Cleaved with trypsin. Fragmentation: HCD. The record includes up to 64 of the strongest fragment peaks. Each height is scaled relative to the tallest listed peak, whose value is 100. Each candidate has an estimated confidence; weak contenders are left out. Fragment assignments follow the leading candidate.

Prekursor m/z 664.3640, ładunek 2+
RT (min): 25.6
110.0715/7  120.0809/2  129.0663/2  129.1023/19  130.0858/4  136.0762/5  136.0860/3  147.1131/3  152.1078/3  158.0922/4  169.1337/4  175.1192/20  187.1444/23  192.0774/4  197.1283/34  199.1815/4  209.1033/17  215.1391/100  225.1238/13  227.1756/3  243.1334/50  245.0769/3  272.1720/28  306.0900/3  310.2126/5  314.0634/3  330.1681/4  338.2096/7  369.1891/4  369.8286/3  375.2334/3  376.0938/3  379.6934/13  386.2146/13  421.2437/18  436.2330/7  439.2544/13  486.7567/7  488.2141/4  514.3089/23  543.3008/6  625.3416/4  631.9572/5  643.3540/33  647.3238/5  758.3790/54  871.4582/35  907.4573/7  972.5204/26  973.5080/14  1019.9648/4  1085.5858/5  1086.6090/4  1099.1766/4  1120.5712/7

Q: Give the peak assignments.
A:
m/z 175.1192: y1
m/z 272.1720: y2
m/z 386.2146: y3
m/z 514.3089: y4
m/z 643.3540: y5
m/z 758.3790: y6
m/z 379.6934: y6²⁺
m/z 871.4582: y7
m/z 436.2330: y7²⁺
m/z 972.5204: y8
m/z 486.7567: y8²⁺
m/z 1085.5858: y9
m/z 543.3008: y9²⁺
m/z 243.1334: b2
m/z 158.0922: y1-NH3
m/z 369.1891: y3-NH3
m/z 625.3416: y5-H2O
m/z 225.1238: b2-H2O
m/z 338.2096: b3-H2O
m/z 439.2544: b4-H2O
m/z 215.1391: a2
m/z 199.1815: LL-CO internal
m/z 227.1756: LL internal
m/z 245.0769: DE internal
m/z 330.1681: TLD internal

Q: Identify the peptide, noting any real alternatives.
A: ELLTLDEKNPR
Confidence: firm
Also possible: -

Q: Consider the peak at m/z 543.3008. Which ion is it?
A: The signal at m/z 543.3008 corresponds to y9²⁺, namely the last 9 residues (LTLDEKNPR), charge 2+.